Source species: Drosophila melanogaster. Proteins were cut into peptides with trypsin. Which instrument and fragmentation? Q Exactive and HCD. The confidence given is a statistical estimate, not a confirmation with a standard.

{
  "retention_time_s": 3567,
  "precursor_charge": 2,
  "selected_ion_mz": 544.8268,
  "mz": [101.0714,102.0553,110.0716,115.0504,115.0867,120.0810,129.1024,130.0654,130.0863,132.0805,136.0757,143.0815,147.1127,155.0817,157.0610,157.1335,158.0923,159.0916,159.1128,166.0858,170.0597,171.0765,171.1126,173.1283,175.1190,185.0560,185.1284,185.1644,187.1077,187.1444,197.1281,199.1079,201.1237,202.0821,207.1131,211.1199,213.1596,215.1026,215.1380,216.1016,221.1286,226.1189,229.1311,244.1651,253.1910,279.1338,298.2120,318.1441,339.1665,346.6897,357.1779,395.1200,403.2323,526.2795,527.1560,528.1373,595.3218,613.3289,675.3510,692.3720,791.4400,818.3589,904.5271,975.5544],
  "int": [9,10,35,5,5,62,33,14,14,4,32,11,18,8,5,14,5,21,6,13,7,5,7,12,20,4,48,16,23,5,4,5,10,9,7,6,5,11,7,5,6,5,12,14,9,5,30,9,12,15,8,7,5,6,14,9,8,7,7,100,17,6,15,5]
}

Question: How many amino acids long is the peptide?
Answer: Residues: 10.

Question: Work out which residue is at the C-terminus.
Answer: Arginine, i.e. R.

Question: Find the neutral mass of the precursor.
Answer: 1087.639 Da; that is (m/z − 1.00728) times 2.

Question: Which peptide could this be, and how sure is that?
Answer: {"IAIVPGYISR": "high"}

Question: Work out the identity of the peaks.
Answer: 136.0757 = imm Y; 157.1335 = a(2); 158.0923 = y(1)-NH3; 175.1190 = y(1); 185.1284 = b(2); 298.2120 = b(3); 318.1441 = int PGY; 346.6897 = y(6)^2; 595.3218 = y(5); 675.3510 = y(6)-NH3; 692.3720 = y(6); 791.4400 = y(7); 904.5271 = y(8); 975.5544 = y(9)

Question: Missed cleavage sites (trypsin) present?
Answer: None present.

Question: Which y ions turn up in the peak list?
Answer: y1, y5, y6, y7, y8 and y9.

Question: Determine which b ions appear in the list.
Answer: b2 and b3.